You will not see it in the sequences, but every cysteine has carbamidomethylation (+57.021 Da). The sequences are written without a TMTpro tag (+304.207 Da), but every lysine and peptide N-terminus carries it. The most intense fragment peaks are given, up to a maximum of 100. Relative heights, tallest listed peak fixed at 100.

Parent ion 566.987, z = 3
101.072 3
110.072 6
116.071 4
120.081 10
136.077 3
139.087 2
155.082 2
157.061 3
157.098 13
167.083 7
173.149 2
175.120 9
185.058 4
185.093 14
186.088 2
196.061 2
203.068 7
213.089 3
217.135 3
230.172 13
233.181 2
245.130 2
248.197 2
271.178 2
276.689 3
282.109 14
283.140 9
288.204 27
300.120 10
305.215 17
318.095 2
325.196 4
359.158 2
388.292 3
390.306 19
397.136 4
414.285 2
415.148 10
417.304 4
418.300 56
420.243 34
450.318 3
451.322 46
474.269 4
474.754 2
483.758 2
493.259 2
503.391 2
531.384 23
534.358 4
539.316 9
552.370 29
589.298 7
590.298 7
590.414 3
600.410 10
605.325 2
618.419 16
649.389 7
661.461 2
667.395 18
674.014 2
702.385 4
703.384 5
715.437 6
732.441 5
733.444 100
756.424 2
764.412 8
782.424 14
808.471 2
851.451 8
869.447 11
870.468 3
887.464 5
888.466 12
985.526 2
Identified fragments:
451.322  y1
552.370  y2
276.689  y2^2
667.395  y3
782.424  y4
483.758  y6^2
418.300  b1
531.384  b2
618.419  b3
733.444  b4
534.358  y2-18
649.389  y3-18
325.196  y3-18^2
764.412  y4-18
851.451  y5-18
474.754  y6-18^2
600.410  b3-18
715.437  b4-18
390.306  a1
503.391  a2
157.098  int PS-28
167.083  int PS-18
185.058  int SD-18
185.093  int PS
203.068  int SD
213.089  int DP
282.109  int SDP-18
300.120  int SDP
318.095  int SDD
415.148  int DPSD
305.215  cleaved tag
Possible identities: {"ILSDPSDDTK": "99%"}
Chemical formula: C61[13C]14H125N13[15N]4O26
Monoisotopic mass: 1697.9333 Da
Observed mass: 1697.939 Da

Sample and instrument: The biological source of the sample is Mus musculus. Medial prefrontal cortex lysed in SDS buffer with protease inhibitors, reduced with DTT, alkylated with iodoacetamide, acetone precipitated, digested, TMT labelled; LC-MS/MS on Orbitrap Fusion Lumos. Experimental condition: material: medial prefrontal cortex. Proteolytic enzyme: trypsin. Recorded on Orbitrap Fusion Lumos.